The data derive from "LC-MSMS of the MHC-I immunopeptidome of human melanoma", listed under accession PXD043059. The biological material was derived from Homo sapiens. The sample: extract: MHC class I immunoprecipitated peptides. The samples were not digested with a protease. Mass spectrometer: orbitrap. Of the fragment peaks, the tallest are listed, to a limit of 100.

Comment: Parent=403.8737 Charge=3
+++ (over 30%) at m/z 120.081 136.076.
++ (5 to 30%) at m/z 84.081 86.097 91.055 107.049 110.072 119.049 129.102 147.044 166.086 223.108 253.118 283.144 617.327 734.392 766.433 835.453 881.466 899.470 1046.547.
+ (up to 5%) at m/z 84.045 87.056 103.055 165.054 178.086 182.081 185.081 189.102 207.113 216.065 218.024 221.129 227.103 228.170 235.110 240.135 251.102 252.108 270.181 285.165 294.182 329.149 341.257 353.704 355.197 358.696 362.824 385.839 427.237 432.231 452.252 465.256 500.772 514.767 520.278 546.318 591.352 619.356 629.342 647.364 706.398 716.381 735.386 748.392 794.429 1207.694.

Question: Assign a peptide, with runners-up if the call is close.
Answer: YFNRKTFSF [firm, 99%]

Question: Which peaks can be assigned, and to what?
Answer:
m/z 84.081: imm. K-NH3
m/z 87.056: imm. N
m/z 120.081: imm. F
m/z 136.076: imm. Y
m/z 166.086: y1
m/z 235.110: y2-H2O
m/z 253.118: y2
m/z 283.144: a2
m/z 355.197: b5 2+
m/z 514.767: y8-H2O 2+
m/z 546.318: internal FNRK
m/z 629.342: y5
m/z 881.466: y7-H2O
m/z 899.470: y7
m/z 1046.547: y8

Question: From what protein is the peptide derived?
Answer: Glucose-6-phosphate exchanger SLC37A4 (SLC37A4, O43826), residues 25 to 33.

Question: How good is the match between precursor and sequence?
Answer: +1.2 ppm, based on a calculated m/z of 403.8732.

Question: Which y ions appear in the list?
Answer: y1, y2, y5, y7 and y8.